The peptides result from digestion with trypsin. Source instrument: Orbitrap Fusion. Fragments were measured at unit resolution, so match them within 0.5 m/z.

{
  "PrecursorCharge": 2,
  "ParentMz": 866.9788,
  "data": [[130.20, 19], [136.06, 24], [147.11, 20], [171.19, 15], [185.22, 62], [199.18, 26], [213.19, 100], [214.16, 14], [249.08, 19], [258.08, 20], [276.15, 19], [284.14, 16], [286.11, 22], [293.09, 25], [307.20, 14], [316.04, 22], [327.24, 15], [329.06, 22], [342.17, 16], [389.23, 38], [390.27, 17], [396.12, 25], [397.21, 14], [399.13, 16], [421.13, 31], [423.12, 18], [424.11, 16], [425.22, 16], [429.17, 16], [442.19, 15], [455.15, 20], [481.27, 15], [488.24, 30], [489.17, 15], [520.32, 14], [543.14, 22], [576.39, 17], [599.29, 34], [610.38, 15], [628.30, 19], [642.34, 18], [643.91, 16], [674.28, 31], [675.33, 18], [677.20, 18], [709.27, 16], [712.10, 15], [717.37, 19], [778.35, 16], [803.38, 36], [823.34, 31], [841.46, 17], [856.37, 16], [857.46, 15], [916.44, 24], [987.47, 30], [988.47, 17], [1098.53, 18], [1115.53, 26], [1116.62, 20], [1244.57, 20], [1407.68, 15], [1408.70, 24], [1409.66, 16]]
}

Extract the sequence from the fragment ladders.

The neutral mass is 1731.943 Da for the 2+ precursor at m/z 866.9788.

The y series is read from the C-terminus and starts from water plus a proton (19.018):
y1 147.11: +128.09 = K/Q
y2 276.15: +129.04 = E
y3 389.23: +113.08 = L/I
y4 488.24: +99.01 = V
y5 674.28: +186.04 = W
y6 803.38: +129.10 = E
y7 916.44: +113.06 = L/I
y8 987.47: +71.03 = A
y9 1115.53: +128.06 = K/Q
y10 1244.57: +129.04 = E
y11 1407.68: +163.11 = Y
The gap from the last y ion to the whole peptide (MH+) is 325.27, which corresponds to an unresolved gap

What the steps support is {325.27}YE(K/Q)ALEWVLE(K/Q); they leave the rest open. Mass does not tell L from I, so L stands for either.

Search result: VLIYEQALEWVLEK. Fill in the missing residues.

VLI weighs 325.237, for the gap of 325.27.
Calculated mass 1731.945 Da; observed 1731.943 Da.

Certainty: 0.99
Marked peaks: 136.06 Y immonium, 147.11 y1, 185.22 a2, 213.19 b2, 258.08 y2-H2O, 276.15 y2, 389.23 y3, 488.24 y4, 674.28 y5, 675.33 y5 iso1, 803.38 y6, 916.44 y7, 987.47 y8, 988.47 y8 iso1, 1098.53 y9-NH3, 1115.53 y9, 1116.62 y9 iso1, 1244.57 y10, 1407.68 y11